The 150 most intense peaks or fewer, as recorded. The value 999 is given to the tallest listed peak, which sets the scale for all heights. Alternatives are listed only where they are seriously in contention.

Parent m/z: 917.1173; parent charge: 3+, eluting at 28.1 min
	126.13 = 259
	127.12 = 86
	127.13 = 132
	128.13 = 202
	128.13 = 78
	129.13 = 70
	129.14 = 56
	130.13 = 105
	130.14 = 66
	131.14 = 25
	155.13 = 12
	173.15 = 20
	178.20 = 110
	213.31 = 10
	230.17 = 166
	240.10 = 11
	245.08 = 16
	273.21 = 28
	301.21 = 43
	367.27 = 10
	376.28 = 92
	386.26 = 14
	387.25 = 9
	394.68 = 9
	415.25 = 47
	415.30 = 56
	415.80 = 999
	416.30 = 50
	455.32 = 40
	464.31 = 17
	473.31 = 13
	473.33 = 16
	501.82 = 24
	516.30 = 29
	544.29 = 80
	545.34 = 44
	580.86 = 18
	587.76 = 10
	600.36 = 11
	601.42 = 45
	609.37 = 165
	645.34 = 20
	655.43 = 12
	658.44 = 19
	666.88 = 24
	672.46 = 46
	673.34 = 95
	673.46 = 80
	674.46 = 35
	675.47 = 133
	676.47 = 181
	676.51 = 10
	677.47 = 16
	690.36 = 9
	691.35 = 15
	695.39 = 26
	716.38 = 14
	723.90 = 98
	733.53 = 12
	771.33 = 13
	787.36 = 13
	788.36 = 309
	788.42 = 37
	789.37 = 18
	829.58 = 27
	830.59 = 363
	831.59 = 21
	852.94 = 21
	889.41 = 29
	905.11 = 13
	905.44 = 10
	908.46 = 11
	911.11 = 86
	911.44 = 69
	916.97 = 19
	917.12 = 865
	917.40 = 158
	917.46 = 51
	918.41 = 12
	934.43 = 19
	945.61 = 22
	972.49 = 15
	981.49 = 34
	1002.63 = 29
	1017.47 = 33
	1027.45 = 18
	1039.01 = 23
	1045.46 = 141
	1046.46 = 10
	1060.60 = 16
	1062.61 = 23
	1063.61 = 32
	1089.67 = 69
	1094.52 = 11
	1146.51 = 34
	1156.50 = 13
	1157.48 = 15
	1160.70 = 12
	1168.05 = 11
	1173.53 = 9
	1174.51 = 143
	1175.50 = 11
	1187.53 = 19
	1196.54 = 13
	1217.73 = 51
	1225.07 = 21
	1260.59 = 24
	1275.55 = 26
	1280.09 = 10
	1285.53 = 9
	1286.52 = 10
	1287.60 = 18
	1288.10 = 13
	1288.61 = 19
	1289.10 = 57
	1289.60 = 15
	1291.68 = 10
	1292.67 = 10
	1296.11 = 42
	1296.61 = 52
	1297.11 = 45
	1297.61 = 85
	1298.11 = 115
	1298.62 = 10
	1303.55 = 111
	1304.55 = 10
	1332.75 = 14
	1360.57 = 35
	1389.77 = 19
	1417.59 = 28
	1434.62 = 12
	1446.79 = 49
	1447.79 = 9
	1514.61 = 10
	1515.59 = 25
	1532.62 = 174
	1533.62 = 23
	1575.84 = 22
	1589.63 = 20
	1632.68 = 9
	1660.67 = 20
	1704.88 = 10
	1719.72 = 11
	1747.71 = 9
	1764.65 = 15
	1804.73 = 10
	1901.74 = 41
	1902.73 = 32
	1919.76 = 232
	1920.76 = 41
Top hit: (+229.16)-ANEEDEQEEGGDGASGDPK(+229.16)K(+229.16) 0.99
Mods: a TMT 6/10/11-plex tag on the N-terminus, a TMT 6/10/11-plex tag on K19 and a TMT 6/10/11-plex tag on K20
Monoisotopic mass: 2748.3295 Da
Precursor error: +0.2 ppm
Matched intensity: 79%
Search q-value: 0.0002
Species: Mus musculus
Residues the ladder does not order: E6-Q7
Peak labels: 126.13 (tag reporter); 127.12 (tag reporter); 127.13 (tag reporter); 128.13 (tag reporter); 128.13 (tag reporter); 129.13 (tag reporter); 129.14 (tag reporter); 130.13 (tag reporter); 130.14 (tag reporter); 131.14 (tag reporter); 230.17 (cleaved tag); 245.08 (internal-ED); 273.21 (a1); 301.21 (b1); 367.27 (y2(2+)); 376.28 (y1); 387.25 (a2); 415.25 (b2); 415.80 (y3(2+)); 416.30 (y3(2+)+i); 455.32 (internal-PK(+229.16)); 464.31 (y4-H2O(2+)); 473.31 (y4(2+)); 501.82 (y5(2+)); 516.30 (a3); 544.29 (b3); 545.34 (y6(2+)); 580.86 (y7(2+)); 600.36 (y8-H2O(2+)); 609.37 (y8(2+)); 645.34 (a4); 666.88 (y9(2+)); 673.34 (b4); 695.39 (y10(2+)); 723.90 (y11(2+)); 733.53 (y2); 771.33 (b5-NH3); 788.36 (b5); 788.42 (y12(2+)); 789.37 (b5+i); 830.59 (y3); 831.59 (y3+i); 852.94 (y13(2+)); 908.46 (y14-NH3(2+)); 911.11 (parent-H2O(3+)); 911.44 (parent-H2O(3+)+i); 917.12 (parent(3+)); 917.46 (parent(3+)+i); 945.61 (y4); 972.49 (y15-H2O(2+)); 981.49 (y15(2+)); 1002.63 (y5); 1017.47 (a7); 1027.45 (b7-H2O); 1039.01 (y16(2+)); 1045.46 (b7); 1046.46 (b7+i); 1089.67 (y6); 1094.52 (y17-H2O(2+)); 1146.51 (a8); 1156.50 (b8-H2O); 1157.48 (b8-NH3); 1160.70 (y7); 1168.05 (y18(2+)); 1174.51 (b8); 1187.53 (b19(2+)); 1217.73 (y8); 1225.07 (y19(2+)); 1275.55 (a9); 1285.53 (b9-H2O); 1286.52 (b9-NH3); 1303.55 (b9); 1304.55 (b9+i); 1332.75 (y9); 1360.57 (b10); 1389.77 (y10); 1417.59 (b11); 1446.79 (y11); 1447.79 (y11+i); 1514.61 (b12-H2O); 1515.59 (b12-NH3); 1532.62 (b12); 1533.62 (b12+i); 1575.84 (y12); 1589.63 (b13); 1632.68 (a14); 1660.67 (b14); 1704.88 (y13); 1719.72 (a15); 1747.71 (b15); 1804.73 (b16); 1901.74 (b17-H2O); 1902.73 (b17-H2O+i); 1919.76 (b17); 1920.76 (b17+i)

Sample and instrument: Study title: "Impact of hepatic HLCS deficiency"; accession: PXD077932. Derived from Mus musculus. Recorded for this sample: run type: fraction series; material: liver; genotype: Hlcs floxed; time: 24 h fasted; tmt mix: eGFP-injected control and iCre-injected Hlcs liver knockout; fraction: 11. Enzyme: trypsin. The spectra come from Orbitrap Fusion Lumos, and fragmentation was by HCD.